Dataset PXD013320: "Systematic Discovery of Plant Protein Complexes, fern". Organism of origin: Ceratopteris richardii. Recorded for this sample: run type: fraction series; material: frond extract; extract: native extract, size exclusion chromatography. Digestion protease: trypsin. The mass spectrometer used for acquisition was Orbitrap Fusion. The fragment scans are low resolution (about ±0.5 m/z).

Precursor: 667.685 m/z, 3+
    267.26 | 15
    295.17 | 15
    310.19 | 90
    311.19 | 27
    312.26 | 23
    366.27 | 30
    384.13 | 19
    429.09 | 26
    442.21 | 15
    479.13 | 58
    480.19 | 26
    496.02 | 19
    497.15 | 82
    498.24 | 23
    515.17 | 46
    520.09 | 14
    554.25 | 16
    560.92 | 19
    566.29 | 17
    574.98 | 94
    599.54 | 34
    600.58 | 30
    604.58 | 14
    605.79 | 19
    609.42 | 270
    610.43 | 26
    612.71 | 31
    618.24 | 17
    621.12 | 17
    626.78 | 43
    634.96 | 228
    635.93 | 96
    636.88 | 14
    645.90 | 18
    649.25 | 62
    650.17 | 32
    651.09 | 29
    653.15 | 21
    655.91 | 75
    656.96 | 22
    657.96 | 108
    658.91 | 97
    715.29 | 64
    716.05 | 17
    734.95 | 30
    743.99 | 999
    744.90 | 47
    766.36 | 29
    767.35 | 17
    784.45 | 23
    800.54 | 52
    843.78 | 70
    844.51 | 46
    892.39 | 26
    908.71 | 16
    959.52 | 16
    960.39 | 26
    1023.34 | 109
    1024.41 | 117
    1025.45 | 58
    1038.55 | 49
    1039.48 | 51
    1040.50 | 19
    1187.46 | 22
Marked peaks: 497.15 is b5-H2O | 515.17 is b5 | 609.42 is y12 2+ | 743.99 is y15 2+ | 766.36 is b8-H2O | 767.35 is b8-H2O 13C | 784.45 is b8 | 800.54 is y16 2+ | 1023.34 is y10
First choice: EGQSIGVIPPGVDAN(deam)GKPHK
Certainty: moderate, 80%